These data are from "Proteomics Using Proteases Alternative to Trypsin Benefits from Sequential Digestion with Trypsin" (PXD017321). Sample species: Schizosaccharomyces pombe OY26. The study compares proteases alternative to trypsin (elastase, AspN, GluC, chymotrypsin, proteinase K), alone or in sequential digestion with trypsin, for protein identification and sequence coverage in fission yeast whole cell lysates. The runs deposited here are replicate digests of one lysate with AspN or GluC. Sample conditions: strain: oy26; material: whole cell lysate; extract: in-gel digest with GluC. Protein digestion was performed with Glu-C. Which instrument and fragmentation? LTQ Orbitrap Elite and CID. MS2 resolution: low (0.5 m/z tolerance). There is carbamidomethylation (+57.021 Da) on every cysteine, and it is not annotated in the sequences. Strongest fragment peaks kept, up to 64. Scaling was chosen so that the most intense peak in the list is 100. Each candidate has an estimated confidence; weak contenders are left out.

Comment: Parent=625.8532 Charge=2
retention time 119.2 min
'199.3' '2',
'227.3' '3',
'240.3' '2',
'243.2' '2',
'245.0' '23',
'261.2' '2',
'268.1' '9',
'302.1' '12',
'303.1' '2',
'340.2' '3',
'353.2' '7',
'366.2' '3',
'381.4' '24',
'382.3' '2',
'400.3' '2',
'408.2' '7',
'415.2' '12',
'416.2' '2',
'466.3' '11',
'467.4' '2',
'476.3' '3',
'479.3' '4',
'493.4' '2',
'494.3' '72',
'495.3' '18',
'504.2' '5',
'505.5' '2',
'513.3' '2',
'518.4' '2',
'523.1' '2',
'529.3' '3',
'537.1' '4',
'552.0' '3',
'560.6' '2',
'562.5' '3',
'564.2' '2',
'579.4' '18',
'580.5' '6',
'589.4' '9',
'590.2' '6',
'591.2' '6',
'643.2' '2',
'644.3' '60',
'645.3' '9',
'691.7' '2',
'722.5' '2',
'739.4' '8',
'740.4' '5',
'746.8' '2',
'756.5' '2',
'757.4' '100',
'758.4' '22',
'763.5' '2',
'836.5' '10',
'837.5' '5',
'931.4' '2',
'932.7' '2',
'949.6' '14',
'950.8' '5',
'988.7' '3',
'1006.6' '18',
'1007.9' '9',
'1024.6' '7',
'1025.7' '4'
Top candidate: ILPGILN[Deamidated]NLGPE, good or ILPGILNN[Deamidated]LGPE, speculative
The fragments leave the site open.
Mods: deamidation on N7
Calculated monoisotopic mass: 1249.6918 Da
Precursor error: +0.0 ppm
Explained intensity: 81%
Cleavages seen: 8 of 11
From protein: Nascent polypeptide-associated complex subunit beta (btf3, Q92371)
Position in protein: 99-110
Protein's organism: Schizosaccharomyces pombe
Precursor neutral mass: 1249.692 Da
Residues whose order the peaks leave open: P3-G4, P11-E12
Peaks accounted for, taking the likeliest candidate: 199.3 = a2; 227.3 = b2; 245.0 = y2; 302.1 = y3; 353.2 = a4; 381.4 = b4; 382.3 = b4 isotope; 415.2 = y4; 416.2 = y4 isotope; 466.3 = a5; 476.3 = b5-H2O; 494.3 = b5; 495.3 = b5 isotope; 529.3 = y5; 579.4 = a6; 589.4 = b6-H2O; 644.3 = y6; 645.3 = y6 isotope; 722.5 = b7; 739.4 = y7-H2O; 757.4 = y7; 758.4 = y7 isotope; 836.5 = b8; 837.5 = b8 isotope; 949.6 = b9; 950.8 = b9 isotope; 988.7 = b10-H2O; 1006.6 = b10; 1024.6 = y10; 1025.7 = y10 isotope